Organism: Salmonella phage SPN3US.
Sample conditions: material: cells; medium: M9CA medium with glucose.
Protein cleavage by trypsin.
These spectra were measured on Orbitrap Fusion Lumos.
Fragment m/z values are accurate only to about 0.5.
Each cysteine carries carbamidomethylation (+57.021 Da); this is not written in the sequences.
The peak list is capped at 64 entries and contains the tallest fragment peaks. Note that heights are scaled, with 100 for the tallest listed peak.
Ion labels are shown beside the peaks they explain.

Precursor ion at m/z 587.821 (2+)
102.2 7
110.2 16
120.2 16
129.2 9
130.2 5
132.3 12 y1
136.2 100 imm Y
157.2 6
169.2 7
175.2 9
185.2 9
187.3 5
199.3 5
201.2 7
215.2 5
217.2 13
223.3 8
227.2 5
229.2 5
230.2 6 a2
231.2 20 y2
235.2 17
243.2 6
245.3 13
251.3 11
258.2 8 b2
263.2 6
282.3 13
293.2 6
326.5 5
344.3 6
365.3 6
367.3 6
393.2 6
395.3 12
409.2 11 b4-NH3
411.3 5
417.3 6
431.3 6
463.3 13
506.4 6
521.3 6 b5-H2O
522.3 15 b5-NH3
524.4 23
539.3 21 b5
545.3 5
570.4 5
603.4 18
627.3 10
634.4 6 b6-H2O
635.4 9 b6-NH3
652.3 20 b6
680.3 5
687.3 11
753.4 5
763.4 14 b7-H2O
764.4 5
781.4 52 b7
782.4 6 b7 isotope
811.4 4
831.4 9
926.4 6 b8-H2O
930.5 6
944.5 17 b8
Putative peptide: QEPALIEYVI [almost certain]
Modifications: none
Calculated monoisotopic mass: 1173.6281 Da
Backbone bonds with an ion: 6 of 9
Order not fixed by the main ion series: Q1-E2, P3-L5